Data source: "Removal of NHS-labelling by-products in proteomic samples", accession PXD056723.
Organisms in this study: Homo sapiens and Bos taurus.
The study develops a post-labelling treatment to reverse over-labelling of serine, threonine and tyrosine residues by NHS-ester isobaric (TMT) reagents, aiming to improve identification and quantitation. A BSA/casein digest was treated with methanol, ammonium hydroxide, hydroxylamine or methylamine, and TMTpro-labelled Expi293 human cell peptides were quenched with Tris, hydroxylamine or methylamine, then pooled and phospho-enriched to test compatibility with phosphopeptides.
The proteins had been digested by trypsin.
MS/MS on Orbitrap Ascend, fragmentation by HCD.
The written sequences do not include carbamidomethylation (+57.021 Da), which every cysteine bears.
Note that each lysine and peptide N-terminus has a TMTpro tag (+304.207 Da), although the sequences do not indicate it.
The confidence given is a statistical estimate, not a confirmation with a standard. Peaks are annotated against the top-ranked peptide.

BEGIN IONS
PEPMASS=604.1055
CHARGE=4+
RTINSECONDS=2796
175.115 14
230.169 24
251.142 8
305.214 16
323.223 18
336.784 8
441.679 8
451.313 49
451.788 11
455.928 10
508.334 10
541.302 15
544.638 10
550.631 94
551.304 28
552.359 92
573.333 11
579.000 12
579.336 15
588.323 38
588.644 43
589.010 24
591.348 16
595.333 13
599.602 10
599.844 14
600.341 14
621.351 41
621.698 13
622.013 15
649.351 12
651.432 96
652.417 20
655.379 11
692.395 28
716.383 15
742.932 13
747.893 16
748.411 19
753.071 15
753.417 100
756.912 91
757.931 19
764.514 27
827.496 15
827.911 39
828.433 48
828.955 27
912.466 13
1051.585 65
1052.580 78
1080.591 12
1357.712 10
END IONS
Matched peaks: 451.313 [y1]; 552.359 [y2]; 651.432 [y3]; 764.514 [y4]; 591.348 [b5(2+)]; 692.395 [b7(2+)]; 756.912 [b8(2+)]; 550.631 [b9(3+)]; 588.323 [b10(3+)]; 621.351 [b11(3+)]; 748.411 [b8-NH3(2+)]; 599.602 [parent-H2O(4+)]; 599.844 [parent-NH3(4+)]
Sequence: SKVEETTEHLVTK
Confidence: 0.99
Chemical formula: C88[13C]21H184N20[15N]6O33
Calculated mass: 2412.4046 Da
Error: -4.8 ppm
Matched intensity: 41%
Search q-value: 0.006
From protein: Kinesin-like protein KIF11 (KIF11, P52732)
Protein's organism: Homo sapiens
Neutral mass: 2412.393 Da
Order not fixed by the main ion series: S1-E5